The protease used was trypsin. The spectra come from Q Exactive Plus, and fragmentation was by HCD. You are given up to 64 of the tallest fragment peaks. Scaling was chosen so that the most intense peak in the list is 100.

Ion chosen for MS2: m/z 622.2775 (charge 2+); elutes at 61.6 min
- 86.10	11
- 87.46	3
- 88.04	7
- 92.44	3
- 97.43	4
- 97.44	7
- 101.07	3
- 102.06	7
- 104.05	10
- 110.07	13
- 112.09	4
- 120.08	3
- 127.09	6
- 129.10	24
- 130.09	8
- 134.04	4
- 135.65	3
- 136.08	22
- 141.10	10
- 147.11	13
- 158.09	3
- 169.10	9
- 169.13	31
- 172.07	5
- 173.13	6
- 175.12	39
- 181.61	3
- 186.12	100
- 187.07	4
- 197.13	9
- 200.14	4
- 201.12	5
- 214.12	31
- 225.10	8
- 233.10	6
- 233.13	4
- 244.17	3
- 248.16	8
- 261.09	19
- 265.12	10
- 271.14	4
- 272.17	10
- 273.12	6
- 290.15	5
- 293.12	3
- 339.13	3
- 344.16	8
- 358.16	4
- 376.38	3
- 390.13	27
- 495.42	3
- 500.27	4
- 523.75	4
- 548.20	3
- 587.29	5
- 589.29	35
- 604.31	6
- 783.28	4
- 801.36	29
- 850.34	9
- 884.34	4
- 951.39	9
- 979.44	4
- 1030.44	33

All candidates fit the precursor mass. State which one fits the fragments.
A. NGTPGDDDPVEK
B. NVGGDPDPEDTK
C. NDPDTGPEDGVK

The answer is B, NVGGDPDPEDTK. Matched b and y ions by option: 3 for A, 7 for B and 1 for C.

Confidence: high
Fragment ions: 147.11 y1 | 248.16 y2 | 589.29 y5 | 801.36 y7 | 1030.44 y10 | 214.12 b2 | 271.14 b3 | 129.10 y1-H2O | 130.09 y1-NH3 | 186.12 a2 | 88.04 imm(D) | 102.06 imm(E)